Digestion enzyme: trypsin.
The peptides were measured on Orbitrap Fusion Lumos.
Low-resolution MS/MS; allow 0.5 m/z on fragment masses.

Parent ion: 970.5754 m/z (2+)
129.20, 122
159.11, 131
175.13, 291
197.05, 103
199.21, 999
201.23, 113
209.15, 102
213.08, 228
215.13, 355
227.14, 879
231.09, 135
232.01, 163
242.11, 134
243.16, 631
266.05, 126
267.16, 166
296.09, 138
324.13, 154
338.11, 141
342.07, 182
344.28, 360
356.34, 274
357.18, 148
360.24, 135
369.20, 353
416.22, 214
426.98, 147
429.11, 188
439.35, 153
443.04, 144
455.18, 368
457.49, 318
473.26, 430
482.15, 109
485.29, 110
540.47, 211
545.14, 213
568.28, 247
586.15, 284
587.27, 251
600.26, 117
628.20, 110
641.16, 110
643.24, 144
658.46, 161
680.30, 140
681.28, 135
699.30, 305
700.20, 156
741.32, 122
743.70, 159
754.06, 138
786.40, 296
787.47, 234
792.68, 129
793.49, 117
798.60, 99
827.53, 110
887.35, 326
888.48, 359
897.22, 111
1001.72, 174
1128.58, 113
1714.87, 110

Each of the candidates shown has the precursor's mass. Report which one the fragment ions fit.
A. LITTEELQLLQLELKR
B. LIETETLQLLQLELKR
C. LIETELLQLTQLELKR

Choose C, LIETELLQLTQLELKR. How many b and y ions does each candidate match? 7 for A, 10 for B and 13 for C.

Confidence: confident
What each peak is: y1 (175.13); y3 (416.22); y4 (545.14); y5 (658.46); y6 (786.40); y7 (887.35); y9 (1128.58); b2 (227.14); b3 (356.34); b4 (457.49); b5 (586.15); b6 (699.30); b2-H2O (209.15); b3-H2O (338.11); b4-H2O (439.35); b5-H2O (568.28); a2 (199.21); a4 (429.11); b6 iso1 (700.20)